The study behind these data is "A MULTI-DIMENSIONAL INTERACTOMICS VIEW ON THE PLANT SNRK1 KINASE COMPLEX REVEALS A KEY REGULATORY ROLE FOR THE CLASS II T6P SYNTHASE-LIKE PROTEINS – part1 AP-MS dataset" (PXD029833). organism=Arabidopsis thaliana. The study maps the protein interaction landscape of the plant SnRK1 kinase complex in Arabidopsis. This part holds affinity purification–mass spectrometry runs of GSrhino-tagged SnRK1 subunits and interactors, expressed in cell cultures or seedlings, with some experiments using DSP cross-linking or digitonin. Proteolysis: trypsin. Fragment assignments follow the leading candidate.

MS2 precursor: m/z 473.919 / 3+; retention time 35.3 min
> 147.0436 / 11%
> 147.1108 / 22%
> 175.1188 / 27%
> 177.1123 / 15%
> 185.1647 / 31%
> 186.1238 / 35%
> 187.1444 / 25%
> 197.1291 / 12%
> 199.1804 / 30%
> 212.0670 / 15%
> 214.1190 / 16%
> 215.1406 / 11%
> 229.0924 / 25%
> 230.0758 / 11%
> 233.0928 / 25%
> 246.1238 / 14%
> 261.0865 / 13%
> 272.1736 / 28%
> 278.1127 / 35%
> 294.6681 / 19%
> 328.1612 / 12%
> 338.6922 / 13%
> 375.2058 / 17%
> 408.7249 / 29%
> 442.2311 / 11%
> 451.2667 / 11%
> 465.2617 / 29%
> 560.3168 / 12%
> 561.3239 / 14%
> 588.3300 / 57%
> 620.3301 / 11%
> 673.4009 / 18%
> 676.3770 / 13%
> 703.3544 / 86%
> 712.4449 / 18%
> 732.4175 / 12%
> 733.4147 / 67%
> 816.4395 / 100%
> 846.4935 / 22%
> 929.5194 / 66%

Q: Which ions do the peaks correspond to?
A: {"y1 +K": 147.1108, "y3 +PM": 375.2058, "y5 +GR": 588.3300, "y5(2+)": 294.6681, "y6 +D": 703.3544, "y7 +L": 816.4395, "y7(2+)": 408.7249, "y8 +L": 929.5194, "y8(2+)": 465.2617, "b2 +YN": 278.1127, "y11-17(2+)": 620.3301, "b2-17": 261.0865, "internal NV-28": 186.1238, "internal NV": 214.1190, "internal NN": 229.0924, "internal NNV": 328.1612}

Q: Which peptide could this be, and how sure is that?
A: YNNVLLDGRPMK
Assignment confidence: 0.99

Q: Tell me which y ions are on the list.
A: y1, y3, y5, y6, y7 and y8.

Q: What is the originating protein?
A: THO complex subunit 4C (ALY3, Q94EH8), residues 167 to 178; it is shared, with other genes numbering 4.

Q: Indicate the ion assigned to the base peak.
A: The ion observed at m/z 816.4395 is y7. It represents the last 7 residues (LDGRPMK), charge 1+.

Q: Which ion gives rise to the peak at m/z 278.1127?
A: The ion b2 accounts for m/z 278.1127: the first 2 residues (YN), charge 1+.